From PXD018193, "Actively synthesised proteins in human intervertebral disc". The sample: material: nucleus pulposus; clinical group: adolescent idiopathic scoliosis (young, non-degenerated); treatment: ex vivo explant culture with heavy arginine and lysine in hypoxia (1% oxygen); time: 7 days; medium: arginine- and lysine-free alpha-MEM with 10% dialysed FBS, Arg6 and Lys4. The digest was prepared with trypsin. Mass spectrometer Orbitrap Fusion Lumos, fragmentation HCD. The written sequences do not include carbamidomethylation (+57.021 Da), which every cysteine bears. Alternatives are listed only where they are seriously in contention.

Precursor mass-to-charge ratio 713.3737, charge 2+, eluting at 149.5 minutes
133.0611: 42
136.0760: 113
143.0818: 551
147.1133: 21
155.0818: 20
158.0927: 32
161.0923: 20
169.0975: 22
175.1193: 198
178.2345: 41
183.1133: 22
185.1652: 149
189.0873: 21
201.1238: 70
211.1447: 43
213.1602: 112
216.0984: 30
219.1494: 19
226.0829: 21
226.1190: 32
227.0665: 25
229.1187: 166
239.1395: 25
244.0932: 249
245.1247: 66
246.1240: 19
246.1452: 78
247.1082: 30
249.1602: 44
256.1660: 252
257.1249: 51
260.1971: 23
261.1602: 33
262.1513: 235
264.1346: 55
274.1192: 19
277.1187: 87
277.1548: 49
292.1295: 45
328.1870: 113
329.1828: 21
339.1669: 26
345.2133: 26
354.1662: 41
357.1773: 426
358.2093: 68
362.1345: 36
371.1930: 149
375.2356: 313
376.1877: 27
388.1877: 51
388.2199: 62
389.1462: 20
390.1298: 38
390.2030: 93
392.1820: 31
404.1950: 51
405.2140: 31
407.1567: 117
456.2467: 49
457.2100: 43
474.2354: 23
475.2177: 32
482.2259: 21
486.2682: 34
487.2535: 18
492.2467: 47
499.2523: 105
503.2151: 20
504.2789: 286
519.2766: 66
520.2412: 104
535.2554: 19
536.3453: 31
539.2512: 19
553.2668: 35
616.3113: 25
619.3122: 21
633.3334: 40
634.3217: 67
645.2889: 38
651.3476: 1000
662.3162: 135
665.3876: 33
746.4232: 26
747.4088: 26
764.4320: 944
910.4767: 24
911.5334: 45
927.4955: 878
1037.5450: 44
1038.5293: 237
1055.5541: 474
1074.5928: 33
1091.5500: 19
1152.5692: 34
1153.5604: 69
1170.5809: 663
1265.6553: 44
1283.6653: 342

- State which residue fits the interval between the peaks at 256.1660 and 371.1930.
  A difference of 115.0270 is observed; it matches aspartate (D), residue mass 115.0269.

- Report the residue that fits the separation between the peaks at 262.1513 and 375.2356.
  A residue mass of 113.0841, that of leucine or isoleucine (L/I), matches the observed gap of 113.0843.

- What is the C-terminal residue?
  R = arginine.

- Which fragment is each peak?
  175.1193 y1 +R
262.1513 y2 +S
375.2356 y3 +L
504.2789 y4 +E
651.3476 y5 +F
764.4320 y6 +I
927.4955 y7 +Y
1055.5541 y8 +Q
1170.5809 y9 +D
1283.6653 y10 +L
143.0818 b1 +[Carbamyl]-V
256.1660 b2 +L
371.1930 b3 +D
499.2523 b4 +Q
662.3162 b5 +Y
158.0927 y1-NH3
245.1247 y2-NH3
358.2093 y3-NH3
486.2682 y4-H2O
487.2535 y4-NH3
633.3334 y5-H2O
634.3217 y5-NH3
746.4232 y6-H2O
747.4088 y6-NH3
910.4767 y7-NH3
1037.5450 y8-H2O
1038.5293 y8-NH3
519.2766 y8-H2O²⁺
1152.5692 y9-H2O
1153.5604 y9-NH3
1265.6553 y10-H2O
482.2259 b4-NH3
645.2889 b5-NH3
183.1133 internal LS-H2O
201.1238 internal LS
216.0984 internal DQ-CO
229.1187 internal LD
244.0932 internal DQ
249.1602 internal YI-CO
261.1602 internal IF
264.1346 internal QY-CO
277.1187 internal FE
277.1548 internal YI
292.1295 internal QY
357.1773 internal LDQ
390.2030 internal IFE
405.2140 internal QYI
407.1567 internal DQY
520.2412 internal LDQY
553.2668 internal YIFE
136.0760 imm Y

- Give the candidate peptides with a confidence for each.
  1. [Carbamyl]-VLDQYIFELSR - 0.85

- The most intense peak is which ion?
  At m/z 651.3476: y5, corresponding to the last 5 residues (FELSR), charge 1+.

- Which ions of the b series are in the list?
  b1, b2, b3, b4 and b5.

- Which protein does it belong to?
  Vitamin D-binding protein (GC, Q3MHN5, Bos taurus), residues 341 to 351.